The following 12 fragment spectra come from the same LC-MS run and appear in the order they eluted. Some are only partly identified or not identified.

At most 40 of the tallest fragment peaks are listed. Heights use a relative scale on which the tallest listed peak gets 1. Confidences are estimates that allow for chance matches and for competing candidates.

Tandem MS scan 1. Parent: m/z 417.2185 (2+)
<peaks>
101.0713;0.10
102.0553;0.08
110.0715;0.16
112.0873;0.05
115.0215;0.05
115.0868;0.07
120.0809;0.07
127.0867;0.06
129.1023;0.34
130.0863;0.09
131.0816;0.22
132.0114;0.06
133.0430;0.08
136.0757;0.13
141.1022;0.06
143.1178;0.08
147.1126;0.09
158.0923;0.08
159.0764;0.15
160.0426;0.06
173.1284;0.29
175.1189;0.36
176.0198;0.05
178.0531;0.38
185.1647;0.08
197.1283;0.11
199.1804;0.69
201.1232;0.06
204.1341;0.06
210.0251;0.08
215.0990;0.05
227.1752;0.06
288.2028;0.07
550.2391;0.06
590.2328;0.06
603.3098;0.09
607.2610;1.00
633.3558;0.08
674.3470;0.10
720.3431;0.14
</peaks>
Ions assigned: 112.0873: immonium R-NH3 | 133.0430: immonium C(cam) | 158.0923: y1-NH3 | 175.1189: y1 | 199.1804: a2 | 227.1752: b2 | 550.2391: y4 | 590.2328: y5-NH3 | 607.2610: y5 | 720.3431: y6
Top candidate: LIGNTC[+57.0215]R
Assignment confidence: 80%
Lower-ranked matches: none

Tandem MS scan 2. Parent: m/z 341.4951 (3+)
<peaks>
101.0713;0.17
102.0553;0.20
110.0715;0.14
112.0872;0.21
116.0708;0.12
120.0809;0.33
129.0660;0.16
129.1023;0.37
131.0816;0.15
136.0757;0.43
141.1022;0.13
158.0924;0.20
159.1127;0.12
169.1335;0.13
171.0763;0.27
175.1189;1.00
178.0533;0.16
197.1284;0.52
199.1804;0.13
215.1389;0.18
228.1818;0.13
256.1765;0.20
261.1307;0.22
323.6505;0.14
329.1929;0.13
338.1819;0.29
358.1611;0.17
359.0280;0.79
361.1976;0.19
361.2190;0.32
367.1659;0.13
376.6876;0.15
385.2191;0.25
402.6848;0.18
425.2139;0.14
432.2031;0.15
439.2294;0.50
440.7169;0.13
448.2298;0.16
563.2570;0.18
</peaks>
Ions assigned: -
Top candidate: no confident match

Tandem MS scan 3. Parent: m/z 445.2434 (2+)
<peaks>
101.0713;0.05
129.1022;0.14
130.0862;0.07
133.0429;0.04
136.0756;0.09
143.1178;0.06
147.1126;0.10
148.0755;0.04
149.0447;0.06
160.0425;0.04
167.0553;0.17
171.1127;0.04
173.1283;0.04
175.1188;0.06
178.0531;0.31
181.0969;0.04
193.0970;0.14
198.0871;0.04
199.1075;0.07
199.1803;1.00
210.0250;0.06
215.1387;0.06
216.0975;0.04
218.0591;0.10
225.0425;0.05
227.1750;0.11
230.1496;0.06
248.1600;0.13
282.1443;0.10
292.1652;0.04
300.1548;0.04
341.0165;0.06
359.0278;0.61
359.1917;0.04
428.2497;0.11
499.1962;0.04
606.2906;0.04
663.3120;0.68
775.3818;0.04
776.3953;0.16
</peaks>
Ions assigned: 129.1022: y1-H2O | 130.0862: y1-NH3 | 133.0429: immonium C(cam) | 143.1178: internal IG-CO | 147.1126: y1 | 171.1127: internal IG | 181.0969: internal PT-H2O | 199.1075: internal PT | 199.1803: a2 | 218.0591: internal GC[+57.0215] | 227.1750: b2 | 230.1496: y2-H2O | 248.1600: y2 | 282.1443: internal PTT-H2O | 300.1548: internal PTT | 428.2497: y4-H2O | 606.2906: y5 | 663.3120: y6 | 776.3953: y7
Top candidate: LIGC[+57.0215]PTTK
Assignment confidence: 90%
Lower-ranked matches: none

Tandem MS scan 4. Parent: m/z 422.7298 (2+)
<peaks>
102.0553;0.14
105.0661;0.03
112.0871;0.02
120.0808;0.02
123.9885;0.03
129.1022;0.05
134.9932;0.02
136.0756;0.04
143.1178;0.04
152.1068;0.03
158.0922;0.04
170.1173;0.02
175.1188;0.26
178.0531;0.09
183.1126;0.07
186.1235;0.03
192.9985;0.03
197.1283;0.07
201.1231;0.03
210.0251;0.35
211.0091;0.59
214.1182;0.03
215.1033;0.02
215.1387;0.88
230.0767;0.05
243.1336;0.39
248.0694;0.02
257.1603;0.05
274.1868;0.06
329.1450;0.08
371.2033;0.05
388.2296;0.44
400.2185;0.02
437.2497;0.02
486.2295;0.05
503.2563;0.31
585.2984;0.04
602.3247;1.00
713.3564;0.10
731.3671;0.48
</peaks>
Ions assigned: 102.0553: immonium E | 112.0871: immonium R-NH3 | 158.0922: y1-NH3 | 175.1188: y1 | 186.1235: internal NV-CO | 214.1182: internal NV | 215.1033: internal VD | 215.1387: a2 | 230.0767: internal DN | 243.1336: b2 | 257.1603: y2-NH3 | 274.1868: y2 | 329.1450: internal VDN | 371.2033: y3-NH3 | 388.2296: y3 | 486.2295: y4-NH3 | 503.2563: y4 | 585.2984: y5-NH3 | 602.3247: y5 | 713.3564: y6-H2O | 731.3671: y6
Top candidate: LEVDNVR
Assignment confidence: 98%
Lower-ranked matches: none

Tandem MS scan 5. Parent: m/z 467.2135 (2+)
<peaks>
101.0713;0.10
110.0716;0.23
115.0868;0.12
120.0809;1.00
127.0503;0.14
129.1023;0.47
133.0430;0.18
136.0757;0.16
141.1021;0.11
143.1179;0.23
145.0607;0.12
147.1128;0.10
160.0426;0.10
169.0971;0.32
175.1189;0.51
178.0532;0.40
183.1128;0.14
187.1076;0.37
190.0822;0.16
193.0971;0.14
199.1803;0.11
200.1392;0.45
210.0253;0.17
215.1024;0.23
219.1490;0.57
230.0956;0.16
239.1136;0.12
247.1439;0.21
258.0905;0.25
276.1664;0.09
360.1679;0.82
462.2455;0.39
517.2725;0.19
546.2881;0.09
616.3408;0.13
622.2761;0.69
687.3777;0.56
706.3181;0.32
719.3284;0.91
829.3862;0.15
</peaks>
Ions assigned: 133.0430: immonium C(cam) | 175.1189: y1 | 187.1076: a2 | 215.1024: b2 | 276.1664: y2 | 360.1679: y5 2+ | 462.2455: y3 | 622.2761: y4 | 719.3284: y5
Top candidate: VDPC[+57.0215]WTR
Assignment confidence: 85%
Lower-ranked matches: none

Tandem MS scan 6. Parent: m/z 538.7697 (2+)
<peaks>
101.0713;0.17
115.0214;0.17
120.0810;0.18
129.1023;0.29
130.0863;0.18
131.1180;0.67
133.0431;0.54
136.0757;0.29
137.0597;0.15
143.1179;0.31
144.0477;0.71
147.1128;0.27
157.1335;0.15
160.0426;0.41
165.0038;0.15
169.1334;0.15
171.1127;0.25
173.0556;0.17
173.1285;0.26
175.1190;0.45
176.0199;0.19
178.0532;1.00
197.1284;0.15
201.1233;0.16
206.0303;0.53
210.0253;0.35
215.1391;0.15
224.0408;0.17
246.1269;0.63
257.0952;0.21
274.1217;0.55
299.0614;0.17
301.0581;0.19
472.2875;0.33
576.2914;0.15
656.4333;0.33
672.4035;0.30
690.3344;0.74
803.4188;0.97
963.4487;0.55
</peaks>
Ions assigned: 101.0713: immonium Q | 133.0431: immonium C(cam) | 175.1190: y1 | 246.1269: a2 | 274.1217: b2 | 576.2914: y4 | 690.3344: y5 | 803.4188: y6 | 963.4487: y7
Top candidate: IC[+57.0215]INQC[+57.0215]IR
Assignment confidence: 95%
Lower-ranked matches: none

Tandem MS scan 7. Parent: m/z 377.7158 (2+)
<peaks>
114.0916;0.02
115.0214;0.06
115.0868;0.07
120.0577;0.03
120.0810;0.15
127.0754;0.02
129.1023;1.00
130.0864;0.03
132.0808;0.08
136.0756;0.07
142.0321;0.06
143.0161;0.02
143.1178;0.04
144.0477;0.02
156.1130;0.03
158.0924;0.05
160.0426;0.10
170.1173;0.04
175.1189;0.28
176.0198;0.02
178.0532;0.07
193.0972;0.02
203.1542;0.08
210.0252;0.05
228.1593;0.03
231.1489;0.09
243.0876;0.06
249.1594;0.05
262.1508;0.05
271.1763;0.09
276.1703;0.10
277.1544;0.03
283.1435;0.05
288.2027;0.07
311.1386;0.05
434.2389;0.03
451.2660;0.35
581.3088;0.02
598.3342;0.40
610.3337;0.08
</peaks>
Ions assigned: -
Top candidate: not identified

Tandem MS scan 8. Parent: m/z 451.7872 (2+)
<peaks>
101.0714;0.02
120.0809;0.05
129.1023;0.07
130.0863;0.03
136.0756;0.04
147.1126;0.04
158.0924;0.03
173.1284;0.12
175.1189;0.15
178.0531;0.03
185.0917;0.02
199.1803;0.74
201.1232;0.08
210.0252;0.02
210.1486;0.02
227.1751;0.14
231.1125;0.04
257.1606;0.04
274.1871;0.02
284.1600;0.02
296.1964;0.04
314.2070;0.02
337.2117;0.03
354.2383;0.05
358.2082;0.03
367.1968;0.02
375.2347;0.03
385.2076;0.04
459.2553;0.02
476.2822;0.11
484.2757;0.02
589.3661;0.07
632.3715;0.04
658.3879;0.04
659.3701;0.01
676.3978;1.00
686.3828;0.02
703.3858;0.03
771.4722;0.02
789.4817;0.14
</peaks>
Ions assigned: 158.0924: y1-NH3 | 173.1284: internal IS-CO | 175.1189: y1 | 199.1803: a2 | 201.1232: internal IS | 227.1751: b2 | 257.1606: y2-NH3 | 274.1871: y2 | 296.1964: b3-H2O | 314.2070: b3 | 358.2082: y3-NH3 | 375.2347: y3 | 459.2553: y4-NH3 | 476.2822: y4 | 589.3661: y5 | 658.3879: y6-H2O | 659.3701: y6-NH3 | 676.3978: y6 | 771.4722: y7-H2O | 789.4817: y7
Top candidate: IISLTTVR
Assignment confidence: 99%
Lower-ranked matches: none

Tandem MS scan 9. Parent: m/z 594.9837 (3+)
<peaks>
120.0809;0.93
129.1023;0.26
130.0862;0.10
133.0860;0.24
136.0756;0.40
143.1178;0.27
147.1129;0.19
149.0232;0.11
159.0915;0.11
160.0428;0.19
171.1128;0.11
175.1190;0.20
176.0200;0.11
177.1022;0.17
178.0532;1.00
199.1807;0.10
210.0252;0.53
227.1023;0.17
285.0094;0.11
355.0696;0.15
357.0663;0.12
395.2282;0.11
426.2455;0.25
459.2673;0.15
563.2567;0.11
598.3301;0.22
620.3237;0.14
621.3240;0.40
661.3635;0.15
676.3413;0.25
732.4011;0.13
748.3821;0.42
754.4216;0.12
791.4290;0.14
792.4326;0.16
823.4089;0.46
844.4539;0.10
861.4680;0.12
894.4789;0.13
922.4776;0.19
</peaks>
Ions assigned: 120.0809: immonium F | 129.1023: y1-H2O | 130.0862: y1-NH3 | 147.1129: y1 | 563.2567: b5 | 620.3237: y6 | 676.3413: b6 | 748.3821: y8 | 823.4089: b7 | 861.4680: y9 | 894.4789: a8 | 922.4776: b8
Top candidate: SRGDFIFVIGAGSETVK
Assignment confidence: 90%
Lower-ranked matches: none

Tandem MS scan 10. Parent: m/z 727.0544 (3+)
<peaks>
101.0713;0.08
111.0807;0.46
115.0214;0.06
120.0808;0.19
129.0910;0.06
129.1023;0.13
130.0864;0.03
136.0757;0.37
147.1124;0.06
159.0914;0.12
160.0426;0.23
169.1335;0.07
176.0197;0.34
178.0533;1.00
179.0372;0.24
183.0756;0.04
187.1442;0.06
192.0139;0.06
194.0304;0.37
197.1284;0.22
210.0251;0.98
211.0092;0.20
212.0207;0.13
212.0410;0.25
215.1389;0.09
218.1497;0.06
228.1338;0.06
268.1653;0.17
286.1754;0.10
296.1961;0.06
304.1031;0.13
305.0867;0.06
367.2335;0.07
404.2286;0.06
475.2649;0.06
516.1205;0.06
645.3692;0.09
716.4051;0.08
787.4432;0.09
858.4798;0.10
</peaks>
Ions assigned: 101.0713: immonium Q | 129.1023: y1-H2O | 130.0864: y1-NH3 | 136.0757: immonium Y | 147.1124: y1 | 159.0914: immonium W | 187.1442: a2 | 197.1284: b2-H2O | 215.1389: b2 | 218.1497: y2 | 268.1653: b3-H2O | 286.1754: b3 | 296.1961: internal PVV | 367.2335: internal PVVA | 404.2286: y3 | 475.2649: y4 | 716.4051: y7 | 787.4432: y8 | 858.4798: y9
Top candidate: LTAYPVVASAYGQAAAGLAWAK
Assignment confidence: 90%
Lower-ranked matches: none

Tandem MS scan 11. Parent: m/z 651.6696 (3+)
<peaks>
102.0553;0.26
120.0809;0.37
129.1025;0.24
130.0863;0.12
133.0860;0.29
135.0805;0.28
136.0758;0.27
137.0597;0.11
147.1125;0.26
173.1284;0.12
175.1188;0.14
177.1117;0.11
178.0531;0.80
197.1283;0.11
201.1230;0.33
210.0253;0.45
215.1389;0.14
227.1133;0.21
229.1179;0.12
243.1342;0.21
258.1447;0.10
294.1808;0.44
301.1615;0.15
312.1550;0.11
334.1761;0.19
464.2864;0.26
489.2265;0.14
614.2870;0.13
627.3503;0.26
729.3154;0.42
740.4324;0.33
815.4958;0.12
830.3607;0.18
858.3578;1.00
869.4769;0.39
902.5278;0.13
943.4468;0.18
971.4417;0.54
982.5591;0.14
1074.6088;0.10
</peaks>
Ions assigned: -
Top candidate: unassigned

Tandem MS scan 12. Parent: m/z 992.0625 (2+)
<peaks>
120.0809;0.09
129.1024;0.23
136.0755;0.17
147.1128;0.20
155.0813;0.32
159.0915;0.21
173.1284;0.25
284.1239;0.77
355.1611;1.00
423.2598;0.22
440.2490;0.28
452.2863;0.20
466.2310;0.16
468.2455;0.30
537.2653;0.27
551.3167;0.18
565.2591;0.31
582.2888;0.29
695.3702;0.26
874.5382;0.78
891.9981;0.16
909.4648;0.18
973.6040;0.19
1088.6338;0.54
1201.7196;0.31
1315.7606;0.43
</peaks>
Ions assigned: 129.1024: y1-H2O | 136.0755: immonium Y | 147.1128: y1 | 155.0813: internal PG | 173.1284: a2 | 284.1239: internal PGE | 355.1611: internal PGEA | 423.2598: y3 | 452.2863: internal PLLQ | 466.2310: b5-H2O | 468.2455: internal PGEAL | 537.2653: b6-H2O | 551.3167: y4 | 582.2888: internal PGEALN | 874.5382: y7 | 891.9981: y16 2+ | 973.6040: y8 | 1088.6338: y9 | 1201.7196: y10 | 1315.7606: y11
Top candidate: SLPGEALNIDVPLLQYIK
Assignment confidence: 99%
Lower-ranked matches: none

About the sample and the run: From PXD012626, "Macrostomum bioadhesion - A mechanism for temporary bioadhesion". Taxon: Macrostomum lignano. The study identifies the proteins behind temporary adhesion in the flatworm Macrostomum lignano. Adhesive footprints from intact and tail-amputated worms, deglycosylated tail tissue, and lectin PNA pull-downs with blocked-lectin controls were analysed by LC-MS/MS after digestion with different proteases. Proteins were proteolysed with trypsin. Acquisition: HCD on Q Exactive.